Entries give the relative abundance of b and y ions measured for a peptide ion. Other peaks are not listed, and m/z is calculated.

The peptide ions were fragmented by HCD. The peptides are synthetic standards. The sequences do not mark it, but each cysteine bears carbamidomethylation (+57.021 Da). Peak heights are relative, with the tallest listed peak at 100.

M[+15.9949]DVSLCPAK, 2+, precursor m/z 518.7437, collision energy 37
147.113/21 y1
218.150/13 y2
263.070/33 b2
315.203/100 y3
362.138/21 b3
449.170/2 b4
475.233/32 y4
562.254/1 b5
588.317/10 y5
675.349/51 y6
722.285/1 b6
774.418/13 y7
889.445/7 y8

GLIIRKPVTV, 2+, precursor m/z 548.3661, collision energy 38
118.086/20 y1
171.113/60 b2
219.134/100 y2
284.197/50 b3
318.202/1 y3
341.242/1 b6++
350.229/1 y6++
389.769/11 b7++
406.771/5 y7++
415.255/14 y4
439.303/5 b8++
463.313/13 y8++
489.827/3 b9++
519.855/3 y9++
543.350/9 y5
553.382/34 b5
681.477/79 b6
699.451/31 y6
778.530/7 b7
812.535/71 y7
877.598/35 b8
925.619/52 y8
978.646/1 b9

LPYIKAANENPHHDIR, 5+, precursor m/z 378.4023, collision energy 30
175.119/17 y1
211.144/6 b2
258.805/7 y6+++
270.648/17 y4++
288.203/100 y2
339.178/18 y5++
374.207/9 b3
387.704/21 y6++
403.230/13 y3
444.725/8 y7++
467.904/4 y12+++
509.247/2 y8++
540.289/35 y4
559.953/1 y14+++
566.268/4 y9++
601.787/7 y10++
637.305/12 y11++
677.348/9 y5
701.353/11 y12++
774.401/17 y6
888.443/3 y7